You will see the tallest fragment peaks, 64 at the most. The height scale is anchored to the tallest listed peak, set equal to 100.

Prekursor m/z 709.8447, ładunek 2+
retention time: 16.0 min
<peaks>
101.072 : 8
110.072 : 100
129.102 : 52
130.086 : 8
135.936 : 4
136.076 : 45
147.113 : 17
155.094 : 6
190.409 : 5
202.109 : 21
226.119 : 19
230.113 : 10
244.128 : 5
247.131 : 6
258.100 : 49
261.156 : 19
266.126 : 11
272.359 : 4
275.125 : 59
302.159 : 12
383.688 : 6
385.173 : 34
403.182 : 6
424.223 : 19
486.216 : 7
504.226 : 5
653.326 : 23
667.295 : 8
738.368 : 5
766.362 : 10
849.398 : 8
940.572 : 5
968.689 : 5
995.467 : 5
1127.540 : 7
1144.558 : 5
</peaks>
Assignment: HHQTYVTQYNK
Confidence: 0.99
Modifications: none; Molecular formula: C63H91N19O19; Calculated mass: 1417.6739 Da; Explained intensity: 79%; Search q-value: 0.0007
Peak labels:
<peaks>
101.072 : 8 "Imm-Q"
110.072 : 100 "Imm-H"
129.102 : 52 "y1-H2O"
130.086 : 8 "y1-NH3"
135.936 : 4 "unassigned"
136.076 : 45 "Imm-Y"
147.113 : 17 "y1"
155.094 : 6 "unassigned"
190.409 : 5 "unassigned"
202.109 : 21 "unassigned"
226.119 : 19 "unassigned"
230.113 : 10 "int. QT"
244.128 : 5 "y2-NH3"
247.131 : 6 "a2"
258.100 : 49 "unassigned"
261.156 : 19 "y2"
266.126 : 11 "int. HQ"
272.359 : 4 "unassigned"
275.125 : 59 "b2"
302.159 : 12 "unassigned"
383.688 : 6 "b6²⁺"
385.173 : 34 "b3-H2O"
403.182 : 6 "b3"
424.223 : 19 "y3"
486.216 : 7 "b4-H2O"
504.226 : 5 "b4"
653.326 : 23 "y5"
667.295 : 8 "b5"
738.368 : 5 "a6"
766.362 : 10 "b6"
849.398 : 8 "b7-H2O"
940.572 : 5 "unassigned"
968.689 : 5 "unassigned"
995.467 : 5 "b8"
1127.540 : 7 "y9-NH3"
1144.558 : 5 "y9"
</peaks>

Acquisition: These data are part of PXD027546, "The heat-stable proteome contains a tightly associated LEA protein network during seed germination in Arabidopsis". The sample originates from Arabidopsis thaliana. The sample: strain: Col-0; genotype: wild type; extract: heat-stable protein fraction. The protease used was trypsin. Peptides were fragmented with HCD and the spectra were recorded on Q Exactive HF.